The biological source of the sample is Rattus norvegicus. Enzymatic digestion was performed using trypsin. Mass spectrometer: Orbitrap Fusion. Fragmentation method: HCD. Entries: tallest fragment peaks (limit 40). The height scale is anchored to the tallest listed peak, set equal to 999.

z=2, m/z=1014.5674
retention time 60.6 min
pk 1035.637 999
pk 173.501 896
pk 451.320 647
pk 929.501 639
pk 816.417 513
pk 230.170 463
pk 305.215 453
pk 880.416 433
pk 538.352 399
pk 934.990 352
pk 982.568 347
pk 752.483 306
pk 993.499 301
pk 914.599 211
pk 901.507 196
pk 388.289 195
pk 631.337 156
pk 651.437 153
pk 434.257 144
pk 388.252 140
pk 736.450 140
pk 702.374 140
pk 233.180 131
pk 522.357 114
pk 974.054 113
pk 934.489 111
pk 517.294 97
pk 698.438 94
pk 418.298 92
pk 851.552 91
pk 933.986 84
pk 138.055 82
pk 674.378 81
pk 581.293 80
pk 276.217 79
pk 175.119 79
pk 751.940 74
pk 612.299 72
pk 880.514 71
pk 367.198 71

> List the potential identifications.
[TMTpro]-M[Oxidation]ENANIPSVTLSK[TMTpro], probability 98%

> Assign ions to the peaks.
305.215 is tag ion | 451.320 is y1 | 517.294 is b2-CH4SO | 538.352 is y2 | 581.293 is b2 | 631.337 is b3-CH4SO | 651.437 is y3 | 702.374 is b4-CH4SO | 752.483 is y4 | 816.417 is b5-CH4SO | 851.552 is y5 | 880.416 is b5 | 929.501 is b6-CH4SO | 982.568 is precursor-CH4SO 2+ | 993.499 is b6 | 1035.637 is y7

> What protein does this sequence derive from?
Type II inositol 1,4,5-trisphosphate 5-phosphatase (Inpp5b, D4A2N2), residues 665 to 677.

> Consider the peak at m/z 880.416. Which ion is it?
The ion b5 gives the peak at m/z 880.416; it corresponds to the first 5 residues (MENAN), charge 1+.

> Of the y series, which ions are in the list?
y1, y2, y3, y4, y5 and y7.

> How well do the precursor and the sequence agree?
The calculated m/z comes out at 1014.5682, for an error of -0.8 ppm.